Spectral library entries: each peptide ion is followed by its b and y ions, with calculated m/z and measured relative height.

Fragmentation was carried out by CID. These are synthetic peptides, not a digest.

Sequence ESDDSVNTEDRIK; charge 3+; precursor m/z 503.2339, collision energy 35
BEGIN PEAKS
147.113 (3) "y1"
208.653 (12) "y3²⁺"
217.082 (7) "b2"
260.197 (7) "y2"
266.166 (25) "y4²⁺"
330.687 (45) "y5²⁺"
332.109 (1) "b3"
381.211 (159) "y6²⁺"
416.298 (5) "y3"
438.233 (949) "y7²⁺"
447.136 (4) "b4"
487.767 (742) "y8²⁺"
531.283 (999) "y9²⁺"
531.325 (999) "y4"
534.168 (3) "b5"
588.796 (669) "y10²⁺"
633.236 (2) "b6"
646.310 (662) "y11²⁺"
660.367 (9) "y5"
681.294 (19) "b12²⁺"
689.826 (23) "y12²⁺"
747.279 (1) "b7"
761.415 (2) "y6"
848.327 (1) "b8"
1092.396 (5) "b10"
END PEAKS

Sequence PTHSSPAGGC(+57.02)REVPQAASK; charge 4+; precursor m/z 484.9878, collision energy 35
BEGIN PEAKS
147.113 (2) "y1"
153.095 (1) "y3²⁺"
188.613 (3) "y4²⁺"
199.108 (2) "b2"
212.103 (5) "b4²⁺"
234.145 (4) "y2"
252.642 (4) "y5²⁺"
255.619 (41) "b5²⁺"
301.169 (74) "y6²⁺"
304.145 (23) "b6²⁺"
305.182 (6) "y3"
329.186 (2) "y9³⁺"
336.167 (13) "b3"
339.664 (48) "b7²⁺"
350.703 (6) "y7²⁺"
368.175 (6) "b8²⁺"
370.170 (4) "b11³⁺"
376.219 (25) "y4"
382.529 (4) "y10³⁺"
396.685 (7) "b9²⁺"
401.536 (9) "y11³⁺"
413.184 (40) "b12³⁺"
415.224 (5) "y8²⁺"
420.544 (20) "y12³⁺"
423.199 (12) "b4"
444.223 (4) "y13³⁺"
446.207 (62) "b13³⁺"
476.574 (999) "y14³⁺"
476.701 (999) "b10²⁺"
478.558 (49) "b14³⁺"
493.275 (19) "y9²⁺"
504.278 (13) "y5"
505.584 (17) "y15³⁺"
510.231 (79) "b5"
521.244 (5) "b15³⁺"
534.595 (4) "y16³⁺"
544.923 (9) "b16³⁺"
554.751 (2) "b11²⁺"
568.602 (10) "b17³⁺"
573.290 (14) "y10²⁺"
580.281 (8) "y17³⁺"
597.613 (9) "b18³⁺"
601.330 (108) "y6"
601.801 (108) "y11²⁺"
607.283 (4) "b6"
619.273 (50) "b12²⁺"
630.312 (328) "y12²⁺"
665.830 (97) "y13²⁺"
668.807 (142) "b13²⁺"
678.321 (17) "b7"
700.399 (2) "y7"
714.357 (238) "y14²⁺"
717.333 (3) "b14²⁺"
735.342 (1) "b8"
781.362 (9) "b15²⁺"
792.363 (1) "b9"
801.389 (2) "y16²⁺"
816.881 (2) "b16²⁺"
829.441 (1) "y8"
852.400 (1) "b17²⁺"
952.394 (1) "b10"
985.543 (1) "y9"
1108.495 (1) "b11"
END PEAKS

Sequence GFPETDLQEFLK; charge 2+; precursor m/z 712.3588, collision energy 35
BEGIN PEAKS
205.097 (1) "b2"
260.197 (3) "y2"
302.150 (1) "b3"
389.229 (1) "y6²⁺"
407.265 (7) "y3"
431.193 (4) "b4"
497.266 (1) "y8²⁺"
532.240 (6) "b5"
536.308 (15) "y4"
561.787 (1) "y9²⁺"
610.314 (999) "y10²⁺"
647.267 (5) "b6"
664.366 (12) "y5"
683.848 (11) "y11²⁺"
760.351 (7) "b7"
777.451 (11) "y6"
888.410 (10) "b8"
892.477 (17) "y7"
993.525 (26) "y8"
1017.452 (5) "b9"
1122.568 (7) "y9"
1164.521 (5) "b10"
1219.620 (21) "y10"
1277.605 (9) "b11"
END PEAKS

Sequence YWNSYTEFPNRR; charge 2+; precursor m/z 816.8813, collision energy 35
BEGIN PEAKS
331.220 (23) "y2"
350.150 (119) "b2"
409.717 (32) "y6²⁺"
445.263 (21) "y3"
460.241 (106) "y7²⁺"
464.193 (50) "b3"
542.316 (160) "y4"
551.225 (43) "b4"
585.289 (999) "y9²⁺"
689.384 (504) "y5"
714.288 (44) "b5"
735.350 (148) "y11²⁺"
919.474 (42) "y7"
944.378 (60) "b7"
1082.538 (29) "y8"
1091.447 (26) "b8"
1169.570 (12) "y9"
1188.500 (7) "b9"
1283.613 (25) "y10"
1302.543 (3) "b10"
1458.644 (134) "b11"
1469.692 (3) "y11"
END PEAKS

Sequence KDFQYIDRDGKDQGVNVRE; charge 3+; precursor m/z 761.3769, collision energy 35
BEGIN PEAKS
244.129 (35) "b2"
259.140 (12) "y4²⁺"
260.132 (2) "b4²⁺"
304.162 (16) "y2"
337.185 (16) "y6²⁺"
391.198 (48) "b3"
398.205 (3) "b6²⁺"
401.214 (5) "y7²⁺"
403.230 (25) "y3"
458.728 (10) "y8²⁺"
517.273 (90) "y4"
519.256 (26) "b4"
522.775 (18) "y9²⁺"
533.769 (19) "b8²⁺"
591.283 (112) "b9²⁺"
608.799 (21) "y11²⁺"
616.341 (48) "y5"
619.794 (36) "b10²⁺"
673.363 (265) "y6"
682.320 (41) "b5"
683.841 (230) "b11²⁺"
686.850 (454) "y12²⁺"
741.355 (297) "b12²⁺"
744.363 (172) "y13²⁺"
795.404 (38) "b6"
800.906 (200) "y14²⁺"
801.421 (999) "y7"
805.384 (74) "b13²⁺"
833.895 (40) "b14²⁺"
882.437 (696) "y15²⁺"
883.429 (177) "b15²⁺"
910.430 (210) "b7"
916.448 (340) "y8"
940.450 (37) "b16²⁺"
946.466 (218) "y16²⁺"
989.984 (28) "b17²⁺"
1020.001 (973) "y17²⁺"
1044.543 (13) "y9"
1066.532 (19) "b8"
1068.035 (17) "b18²⁺"
1077.514 (931) "y18²⁺"
1101.565 (213) "y10"
1181.559 (170) "b9"
1216.592 (37) "y11"
1238.580 (98) "b10"
1366.675 (12) "b11"
1372.693 (4) "y12"
1481.702 (7) "b12"
1600.804 (1) "y14"
1609.760 (1) "b13"
END PEAKS

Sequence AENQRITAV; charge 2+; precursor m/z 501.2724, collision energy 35
BEGIN PEAKS
189.123 (162) "y2"
201.087 (78) "b2"
280.182 (4) "y5²⁺"
290.171 (91) "y3"
300.148 (9) "b5²⁺"
315.130 (18) "b3"
344.211 (12) "y6²⁺"
401.233 (149) "y7²⁺"
403.255 (79) "y4"
407.214 (117) "b7²⁺"
442.733 (999) "b8²⁺"
443.188 (376) "b4"
559.356 (98) "y5"
599.290 (100) "b5"
687.415 (36) "y6"
712.374 (263) "b6"
801.458 (190) "y7"
813.421 (412) "b7"
884.458 (121) "b8"
930.500 (1) "y8"
END PEAKS

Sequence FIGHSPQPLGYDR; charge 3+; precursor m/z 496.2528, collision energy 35
BEGIN PEAKS
145.577 (1) "y2²⁺"
175.119 (16) "y1"
227.108 (4) "y3²⁺"
228.124 (2) "b4²⁺"
255.619 (4) "y4²⁺"
261.160 (69) "b2"
290.146 (10) "y2"
312.161 (4) "y5²⁺"
318.181 (2) "b3"
320.166 (8) "b6²⁺"
360.687 (999) "y6²⁺"
384.195 (429) "b7²⁺"
424.717 (39) "y7²⁺"
432.722 (181) "b8²⁺"
453.209 (68) "y3"
455.240 (15) "b4"
473.243 (22) "y8²⁺"
489.264 (191) "b9²⁺"
510.231 (620) "y4"
516.759 (16) "y9²⁺"
517.775 (80) "b10²⁺"
542.272 (21) "b5"
585.289 (7) "y10²⁺"
599.306 (11) "b11²⁺"
613.799 (297) "y11²⁺"
623.315 (100) "y5"
639.325 (12) "b6"
656.820 (23) "b12²⁺"
670.341 (40) "y12²⁺"
720.367 (654) "y6"
767.383 (406) "b7"
848.426 (3) "y7"
864.436 (9) "b8"
945.479 (11) "y8"
977.520 (1) "b9"
1032.511 (5) "y9"
1034.542 (1) "b10"
END PEAKS